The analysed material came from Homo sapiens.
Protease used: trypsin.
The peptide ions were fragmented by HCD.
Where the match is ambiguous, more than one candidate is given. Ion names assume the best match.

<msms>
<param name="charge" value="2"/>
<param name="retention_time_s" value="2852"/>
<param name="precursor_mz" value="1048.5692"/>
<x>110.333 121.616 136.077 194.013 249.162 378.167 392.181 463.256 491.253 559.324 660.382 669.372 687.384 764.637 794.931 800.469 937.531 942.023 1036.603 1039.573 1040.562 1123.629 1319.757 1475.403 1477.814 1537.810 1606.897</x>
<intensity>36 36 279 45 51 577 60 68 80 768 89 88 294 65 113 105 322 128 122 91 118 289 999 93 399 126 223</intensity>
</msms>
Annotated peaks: y5 559.324, y6 +Q 687.384, y7 +L 800.469, y8 +H 937.531, y9 +V 1036.603, y10 +S 1123.629, y12 +PV 1319.757, y12(2+) 660.382, y14 +GT 1477.814, b3 +VDY 378.167, b4 +I 491.253, b14 1537.810, y6-18 669.372, y15-17(2+) 794.931, a4 463.256, precursor-18(2+) 1039.573, int DYI 392.181, Y immonium 136.077
ID: VDYIQGTPVSVHLQPSLSR
How sure: 0.99
Mods: none
Chemical formula: C93H150N26O29
Mass error: +8.4 ppm
Matched intensity: 86%
Bond coverage: 10 of 18
Species: Homo sapiens
Neutral mass: 2095.124 Da
Residues whose order the peaks leave open: V1-Y3, G6-T7, P8-V9, P15-R19